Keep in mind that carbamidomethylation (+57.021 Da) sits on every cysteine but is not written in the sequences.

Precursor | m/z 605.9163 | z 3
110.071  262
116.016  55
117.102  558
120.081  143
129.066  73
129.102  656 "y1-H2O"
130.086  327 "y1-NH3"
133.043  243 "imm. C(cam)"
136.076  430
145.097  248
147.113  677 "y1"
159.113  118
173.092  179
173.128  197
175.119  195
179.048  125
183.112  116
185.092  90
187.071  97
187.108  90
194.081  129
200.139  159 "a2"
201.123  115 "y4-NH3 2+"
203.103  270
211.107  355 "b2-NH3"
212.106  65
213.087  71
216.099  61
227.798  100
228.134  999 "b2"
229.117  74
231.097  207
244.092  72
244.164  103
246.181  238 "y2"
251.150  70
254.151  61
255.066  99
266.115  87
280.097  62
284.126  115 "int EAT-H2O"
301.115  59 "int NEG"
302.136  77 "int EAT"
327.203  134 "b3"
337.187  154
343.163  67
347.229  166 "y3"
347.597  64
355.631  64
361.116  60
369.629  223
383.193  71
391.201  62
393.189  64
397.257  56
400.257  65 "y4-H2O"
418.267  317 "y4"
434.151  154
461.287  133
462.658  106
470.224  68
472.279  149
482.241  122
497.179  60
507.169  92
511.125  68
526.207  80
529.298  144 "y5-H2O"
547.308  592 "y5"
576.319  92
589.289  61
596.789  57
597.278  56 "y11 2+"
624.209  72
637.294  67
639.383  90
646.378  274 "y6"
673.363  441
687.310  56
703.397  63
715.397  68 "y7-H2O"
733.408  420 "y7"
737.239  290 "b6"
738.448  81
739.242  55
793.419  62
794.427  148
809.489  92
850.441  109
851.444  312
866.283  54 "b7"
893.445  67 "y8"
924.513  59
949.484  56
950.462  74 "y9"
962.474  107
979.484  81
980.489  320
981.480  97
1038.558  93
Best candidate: VQVQDNEGCSVEATVK with an iron(III) ion in place of three protons (+52.911 Da); the site is not settled (fairly confident)
From protein: Filamin-A (Flna, Q8BTM8)
Species: Mus musculus
Observed mass: 1814.727 Da

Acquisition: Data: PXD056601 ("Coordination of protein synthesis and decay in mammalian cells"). This sample is of Mus musculus origin. Digestion enzyme: trypsin. Acquired on Orbitrap Exploris 480 with HCD.